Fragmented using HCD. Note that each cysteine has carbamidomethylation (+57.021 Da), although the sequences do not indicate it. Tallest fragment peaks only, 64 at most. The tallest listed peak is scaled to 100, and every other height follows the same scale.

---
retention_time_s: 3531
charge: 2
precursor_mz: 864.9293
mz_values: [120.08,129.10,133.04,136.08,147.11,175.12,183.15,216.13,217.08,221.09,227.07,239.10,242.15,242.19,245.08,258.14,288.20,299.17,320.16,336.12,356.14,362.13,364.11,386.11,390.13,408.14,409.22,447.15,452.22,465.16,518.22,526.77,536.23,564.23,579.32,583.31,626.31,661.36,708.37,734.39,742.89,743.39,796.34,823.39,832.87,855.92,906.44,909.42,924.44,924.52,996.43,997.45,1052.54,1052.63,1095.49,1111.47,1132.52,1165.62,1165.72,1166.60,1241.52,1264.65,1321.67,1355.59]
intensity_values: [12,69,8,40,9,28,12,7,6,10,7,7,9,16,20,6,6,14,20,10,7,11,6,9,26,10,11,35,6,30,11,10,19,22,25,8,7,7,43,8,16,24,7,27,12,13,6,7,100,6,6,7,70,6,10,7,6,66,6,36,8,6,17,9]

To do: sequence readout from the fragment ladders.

From precursor m/z 864.9293 and charge 2+, the neutral mass comes to 1727.844 Da.

y series, read from the C-terminus, starting from water plus a proton (19.018):
y1 175.12: +156.10 = R
y3 409.22: +234.10 = a gap, perhaps A + Y, or F + S, or H + P
y5 579.32: +170.10 = a gap, perhaps A + V, or G + L/I
y6 708.37: +129.05 = E
y7 823.39: +115.02 = D
y8 924.44: +101.05 = T
y9 1052.54: +128.10 = K
y10 1165.62: +113.08 = L/I
Whole peptide (MH+) minus the last y ion: 563.23 = a stretch that the mass alone does not identify

The b ladder begins at 1.007 (a proton) and is read from the N-terminus:
b2 245.08: +244.07 = a gap, perhaps D + E, or M(+15.99) + P
b3 408.14: +163.06 = Y
b4 465.16: +57.02 = G
b5 564.23: +99.07 = V

Sequence with mass gaps: [gap 244.07]YGVLKTDE[gap 170.10][gap 234.10]R. Any L could be I.

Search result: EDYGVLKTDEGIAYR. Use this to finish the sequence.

244.07: ED, 244.070 by calculation
170.10: GI, 170.106 by calculation
234.10: AY, 234.100 by calculation
The peptide's calculated mass is 1727.837 Da.

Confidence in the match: 0.99
Matched peaks: 924.44 is y8, 1052.54 is y9, 1165.62 is y10, 708.37 is y6, 136.08 is immonium Y, 447.15 is b4-H2O, 465.16 is b4, 175.12 is y1, 823.39 is y7, 390.13 is b3-H2O, 579.32 is y5, 743.39 is y13++ iso1, 564.23 is b5, 245.08 is b2, 320.16 is int. YGV, 536.23 is a5, 242.19 is int. LK, 742.89 is y13++, 855.92 is precursor-H2O++, 409.22 is y3, 336.12 is int. DYG, 526.77 is y9++, 408.14 is b3, 221.09 is int. YG, 242.15 is int. GIA, 583.31 is y10++, 661.36 is y12++, 227.07 is b2-H2O, 906.44 is y8-H2O, 217.08 is a2, 1132.52 is b10-H2O